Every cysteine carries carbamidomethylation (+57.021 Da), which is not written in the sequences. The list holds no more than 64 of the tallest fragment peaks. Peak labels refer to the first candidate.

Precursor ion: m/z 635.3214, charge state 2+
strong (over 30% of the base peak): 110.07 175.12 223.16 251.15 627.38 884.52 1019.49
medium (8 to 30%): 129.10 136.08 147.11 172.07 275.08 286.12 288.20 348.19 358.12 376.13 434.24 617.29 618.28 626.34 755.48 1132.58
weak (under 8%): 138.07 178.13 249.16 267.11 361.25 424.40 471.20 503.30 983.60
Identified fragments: 175.12 is y1 +R, 288.20 is y2 +L, 503.30 is y4 +NT, 1019.49 is y9, 1132.58 is y10 +I, 251.15 is b2 +HI, 223.16 is a2, 110.07 is imm H
Sequences that fit: {"HIGACVENTLR": "very strong, 99%"}
Modifications: only the fixed ones
Calculated mass: 1268.6296 Da
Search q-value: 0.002
Observed mass: 1268.628 Da
Order not shown by the fragments: G3-E7, N8-T9

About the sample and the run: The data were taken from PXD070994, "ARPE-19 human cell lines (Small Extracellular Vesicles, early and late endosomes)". The sample material stems from Homo sapiens. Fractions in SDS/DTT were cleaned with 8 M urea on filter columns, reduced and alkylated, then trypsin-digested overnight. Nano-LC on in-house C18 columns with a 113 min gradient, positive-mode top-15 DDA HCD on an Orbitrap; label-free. Conditions of this sample: strain: ARPE-19; material: late endosomes; genotype: wild type. Proteins were subjected to digestion with trypsin. Acquired on Q Exactive HF.